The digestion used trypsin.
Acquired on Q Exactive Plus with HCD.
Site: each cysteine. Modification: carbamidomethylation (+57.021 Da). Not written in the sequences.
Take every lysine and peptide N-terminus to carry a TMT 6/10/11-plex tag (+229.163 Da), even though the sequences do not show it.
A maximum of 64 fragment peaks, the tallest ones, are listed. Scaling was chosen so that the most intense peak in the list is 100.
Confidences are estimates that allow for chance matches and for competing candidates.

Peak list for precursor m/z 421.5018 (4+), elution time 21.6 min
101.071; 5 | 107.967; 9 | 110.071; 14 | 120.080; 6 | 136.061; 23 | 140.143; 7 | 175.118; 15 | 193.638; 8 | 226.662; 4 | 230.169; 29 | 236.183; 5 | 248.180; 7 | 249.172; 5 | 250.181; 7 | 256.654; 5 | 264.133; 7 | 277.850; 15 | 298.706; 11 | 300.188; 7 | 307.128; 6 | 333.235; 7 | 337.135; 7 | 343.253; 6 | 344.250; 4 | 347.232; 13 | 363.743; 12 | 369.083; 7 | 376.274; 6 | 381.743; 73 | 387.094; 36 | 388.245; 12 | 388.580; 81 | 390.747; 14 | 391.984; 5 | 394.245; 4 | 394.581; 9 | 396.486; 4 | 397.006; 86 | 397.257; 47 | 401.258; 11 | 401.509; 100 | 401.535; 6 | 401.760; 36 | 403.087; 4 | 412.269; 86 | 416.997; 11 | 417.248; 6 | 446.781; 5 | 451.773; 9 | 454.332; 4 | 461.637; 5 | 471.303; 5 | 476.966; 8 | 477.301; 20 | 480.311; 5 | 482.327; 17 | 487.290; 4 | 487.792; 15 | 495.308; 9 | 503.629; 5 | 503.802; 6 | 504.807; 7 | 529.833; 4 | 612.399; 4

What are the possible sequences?
RIPPS(ph)PPPKR
Confidence: very high, 99%

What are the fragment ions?
y1 at 175.118; b1^2+ at 193.638; cleaved tag at 230.169; b2^2+ at 250.181; b3^2+ at 298.706; b4^2+ at 347.232; y4^2+ at 363.743; b5-H3PO4^2+ at 381.743; prec-H3PO4^4+ at 397.006; prec-H3PO4^4+ isotope at 397.257; y5^2+ at 412.269; prec-H2O^4+ at 416.997; prec-NH3^4+ at 417.248; y6-H3PO4^2+ at 446.781; b2-NH3 at 482.327; y7-H3PO4^2+ at 495.308; b9^3+ at 503.629; y3-NH3 at 612.399

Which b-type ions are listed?
b1, b2, b3, b4 and b9.

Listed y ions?
y1, y4 and y5.

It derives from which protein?
Serine/arginine repetitive matrix protein 1 (srrm1, E7F1X7), residues 576 to 585.